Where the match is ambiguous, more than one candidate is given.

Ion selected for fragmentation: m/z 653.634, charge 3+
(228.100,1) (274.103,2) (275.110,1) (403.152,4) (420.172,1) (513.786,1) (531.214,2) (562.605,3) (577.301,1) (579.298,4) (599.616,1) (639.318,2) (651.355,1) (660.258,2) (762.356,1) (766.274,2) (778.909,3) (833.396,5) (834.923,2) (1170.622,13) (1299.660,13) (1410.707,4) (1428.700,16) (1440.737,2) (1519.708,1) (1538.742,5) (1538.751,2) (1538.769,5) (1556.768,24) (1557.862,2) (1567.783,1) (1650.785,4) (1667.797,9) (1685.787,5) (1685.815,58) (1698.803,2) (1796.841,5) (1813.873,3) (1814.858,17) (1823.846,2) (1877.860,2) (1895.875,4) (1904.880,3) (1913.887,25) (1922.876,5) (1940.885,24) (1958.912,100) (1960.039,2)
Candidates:
1. [Carbamidomethyl]-SEEQEEGSYRKPSYGR (leaning, 65%)
2. SE[Carbamidomethyl]EQEEGSYRKPSYGR (doubtful, 20%)
The fragments leave the site open.
Protein: Uncharacterized protein At5g39570 (At5g39570, Q9FKA5)
Species: Arabidopsis thaliana
Neutral mass: 1957.880 Da
Matched peaks (first sequence): {"274.103": "b2", "403.152": "b3", "513.786": "y8^2+", "531.214": "b4", "562.605": "y14^3+", "577.301": "y10-NH3^2+", "579.298": "y5", "660.258": "b5", "1170.622": "y10", "1299.660": "y11", "1410.707": "y12-H2O", "1428.700": "y12", "1538.742": "y13-H2O", "1556.768": "y13", "1667.797": "y14-H2O", "1685.815": "y14", "1796.841": "y15-H2O", "1814.858": "y15", "1958.912": "prec"}

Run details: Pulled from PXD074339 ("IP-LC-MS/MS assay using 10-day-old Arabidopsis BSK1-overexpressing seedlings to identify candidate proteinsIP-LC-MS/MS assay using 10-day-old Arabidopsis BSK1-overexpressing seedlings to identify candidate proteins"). Sampled organism(s): Arabidopsis thaliana. Sample conditions: material: seedlings; time: 10 days; extract: anti-GFP immunoprecipitation. The proteins had been digested by trypsin. Instrument: timsTOF Pro, CID.